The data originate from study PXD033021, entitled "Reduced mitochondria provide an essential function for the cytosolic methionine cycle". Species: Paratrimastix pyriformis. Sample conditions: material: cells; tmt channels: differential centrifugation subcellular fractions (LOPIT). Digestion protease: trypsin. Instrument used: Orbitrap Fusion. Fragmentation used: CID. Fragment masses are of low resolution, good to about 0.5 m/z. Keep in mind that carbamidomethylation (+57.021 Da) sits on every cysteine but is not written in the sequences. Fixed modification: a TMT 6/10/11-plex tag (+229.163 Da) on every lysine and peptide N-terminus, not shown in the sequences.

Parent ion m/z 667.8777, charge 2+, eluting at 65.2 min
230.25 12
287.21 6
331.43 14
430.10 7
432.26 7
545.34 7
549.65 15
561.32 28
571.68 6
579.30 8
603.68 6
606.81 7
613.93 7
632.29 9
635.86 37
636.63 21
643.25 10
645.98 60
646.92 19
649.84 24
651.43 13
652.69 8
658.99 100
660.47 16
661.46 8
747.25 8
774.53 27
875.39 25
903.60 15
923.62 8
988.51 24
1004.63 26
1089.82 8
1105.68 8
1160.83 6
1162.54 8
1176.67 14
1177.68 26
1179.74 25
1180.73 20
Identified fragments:
mz,ion
774.53,y7
903.60,y8
1004.63,y9
331.43,b1
432.26,b2
561.32,b3
660.47,b4
988.51,b7
1089.82,b8
1160.83,b9
658.99,precursor-H2O++
661.46,b4 13C
Top hit: TTEVSQLTAR (99%)
Backbone bonds with an ion: 7 of 9
Observed mass: 1333.741 Da